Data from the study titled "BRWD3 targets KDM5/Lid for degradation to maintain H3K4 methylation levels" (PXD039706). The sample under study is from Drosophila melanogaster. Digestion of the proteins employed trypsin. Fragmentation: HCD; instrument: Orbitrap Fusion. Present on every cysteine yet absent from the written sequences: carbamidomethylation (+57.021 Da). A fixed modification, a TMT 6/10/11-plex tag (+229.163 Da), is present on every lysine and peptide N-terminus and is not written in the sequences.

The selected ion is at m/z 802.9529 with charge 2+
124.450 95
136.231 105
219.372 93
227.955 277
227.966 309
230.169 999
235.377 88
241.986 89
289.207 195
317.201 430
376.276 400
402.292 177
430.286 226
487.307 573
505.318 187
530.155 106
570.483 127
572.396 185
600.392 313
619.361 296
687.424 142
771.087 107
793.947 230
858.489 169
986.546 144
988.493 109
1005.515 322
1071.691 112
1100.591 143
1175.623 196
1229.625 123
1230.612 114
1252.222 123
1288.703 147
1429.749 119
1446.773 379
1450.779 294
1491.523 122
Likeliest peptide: SLGLSNGQNEK (0.99)
Modified residues: only the fixed ones; Monoisotopic mass: 1603.8935 Da; Precursor mass error: -1.4 ppm; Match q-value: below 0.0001; Organism: Drosophila melanogaster
Fragment assignments:
tag ion: 230.17
a(1): 289.21
b(1): 317.20
y(1): 376.28
a(2): 402.29
b(2): 430.29
b(3): 487.31
y(2): 505.32
a(4): 572.40
b(4): 600.39
y(3): 619.36
b(5): 687.42
p-18^2: 793.95
b(7): 858.49
b(8): 986.55
y(7)-17: 988.49
y(7): 1005.52
b(9): 1100.59
y(9): 1175.62
b(10): 1229.63
y(10): 1288.70